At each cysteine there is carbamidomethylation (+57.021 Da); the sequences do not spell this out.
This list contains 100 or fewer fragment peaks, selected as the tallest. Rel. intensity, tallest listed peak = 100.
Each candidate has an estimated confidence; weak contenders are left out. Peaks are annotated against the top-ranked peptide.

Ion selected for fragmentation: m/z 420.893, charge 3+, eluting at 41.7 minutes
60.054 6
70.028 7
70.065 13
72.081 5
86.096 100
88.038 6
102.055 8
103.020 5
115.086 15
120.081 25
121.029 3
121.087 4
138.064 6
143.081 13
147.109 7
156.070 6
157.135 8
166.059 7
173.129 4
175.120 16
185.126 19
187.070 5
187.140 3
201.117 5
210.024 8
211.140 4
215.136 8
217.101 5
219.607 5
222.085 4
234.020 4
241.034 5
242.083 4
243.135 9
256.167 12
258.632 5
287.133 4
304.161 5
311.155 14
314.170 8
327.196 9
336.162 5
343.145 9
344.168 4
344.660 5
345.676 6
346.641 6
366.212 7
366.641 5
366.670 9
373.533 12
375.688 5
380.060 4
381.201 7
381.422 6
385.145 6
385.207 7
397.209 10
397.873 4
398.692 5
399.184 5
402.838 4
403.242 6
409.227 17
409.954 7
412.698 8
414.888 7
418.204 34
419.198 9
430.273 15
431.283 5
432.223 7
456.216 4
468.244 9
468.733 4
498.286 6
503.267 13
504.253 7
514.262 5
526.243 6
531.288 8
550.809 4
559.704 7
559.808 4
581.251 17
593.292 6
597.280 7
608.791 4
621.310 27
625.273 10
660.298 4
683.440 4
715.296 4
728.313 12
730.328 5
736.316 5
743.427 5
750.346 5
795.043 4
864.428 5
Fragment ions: 175.120 -> y1 +R, 409.227 -> y3 +PH, 621.310 -> y5 +PD, 311.155 -> y5(2+), 750.346 -> y6 +E, 432.223 -> y7(2+) +L, 503.267 -> y9(2+) +AA, 559.808 -> y10(2+) +L, 373.533 -> y10(3+), 143.081 -> b2 +AA, 256.167 -> b3 +L, 327.196 -> b4 +A, 366.670 -> y6-H2O(2+), 115.086 -> a2, 414.888 -> parent-H2O(3+), 314.170 -> int(ALE), 385.207 -> int(AALE), 70.065 -> imm(P), 86.096 -> imm(L/I), 88.038 -> imm(D), 102.055 -> imm(E)
Shortlist:
#1 AALAALEPDPHR (prob. 0.99)
PTMs: none | Cleavages seen: 8 of 11 | Precursor neutral mass: 1259.657 Da | Order not fixed by the main ion series: P8-D9, P10-H11
Looks chimeric with: THPMNFLNER, charge 3, m/z 420.21; its peaks: 304.161 -> y2, 418.204 -> y3, 531.288 -> y4, 581.251 -> b5, 728.313 -> b6

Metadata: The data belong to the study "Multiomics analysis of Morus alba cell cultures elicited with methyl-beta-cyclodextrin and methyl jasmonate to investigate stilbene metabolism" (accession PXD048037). Species of origin: Morus alba. Recorded for this sample: material: suspension culture cells; extract: total protein, phenol extraction, tryptic digest. Digestion was done with trypsin. Fragmentation: CID; instrument: 6550 iFunnel Q-TOF LC/MS.